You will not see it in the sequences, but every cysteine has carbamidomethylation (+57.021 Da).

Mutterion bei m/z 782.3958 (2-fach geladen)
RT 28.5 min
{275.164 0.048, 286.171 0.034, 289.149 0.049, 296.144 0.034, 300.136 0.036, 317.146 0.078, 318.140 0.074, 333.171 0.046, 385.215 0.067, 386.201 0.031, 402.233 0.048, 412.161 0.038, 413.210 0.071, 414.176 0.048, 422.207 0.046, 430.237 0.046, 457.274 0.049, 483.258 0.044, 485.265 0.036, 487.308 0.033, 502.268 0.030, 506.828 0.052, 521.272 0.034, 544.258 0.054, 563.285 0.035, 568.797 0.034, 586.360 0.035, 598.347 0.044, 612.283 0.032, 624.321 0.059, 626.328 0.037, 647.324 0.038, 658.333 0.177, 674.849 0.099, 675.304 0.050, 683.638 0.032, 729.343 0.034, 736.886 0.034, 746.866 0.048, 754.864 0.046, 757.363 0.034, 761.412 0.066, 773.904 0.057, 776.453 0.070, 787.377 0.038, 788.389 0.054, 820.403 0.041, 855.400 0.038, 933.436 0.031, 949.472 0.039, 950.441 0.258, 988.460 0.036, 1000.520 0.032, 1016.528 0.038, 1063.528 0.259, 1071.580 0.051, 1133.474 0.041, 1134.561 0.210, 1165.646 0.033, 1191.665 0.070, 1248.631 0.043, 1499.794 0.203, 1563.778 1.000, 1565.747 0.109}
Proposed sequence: SQTIALYEHVM[Oxidation]AGK [0.99]
Mods: oxidation on M11
Theoretical neutral mass: 1562.7763 Da
Intensity explained: 54%
Bond coverage: 9 of 13
From protein: DNA polymerase III subunit gamma/tau (dnaX, A0A0H3C6E2)
Taxon: Caulobacter vibrioides
Precursor neutral mass: 1562.777 Da
Labelled peaks:
289.149: a3
317.146: b3
402.233: a4
413.210: b4-NH3
422.207: y4
430.237: b4
457.274: y5-CH4SO
483.258: b5-H2O
521.272: y5
563.285: b10-NH3 2+
624.321: y11 2+
658.333: y6
674.849: y12 2+
787.377: y7
950.441: y8
1063.528: y9
1134.561: y10
1563.778: prec

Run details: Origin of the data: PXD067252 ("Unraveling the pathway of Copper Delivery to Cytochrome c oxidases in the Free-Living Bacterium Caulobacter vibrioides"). Species sampled: Caulobacter vibrioides NA1000. Recorded for this sample: strain: NA1000; material: whole cells. The digestion used trypsin. Measurements were performed with timsTOF Pro as the instrument.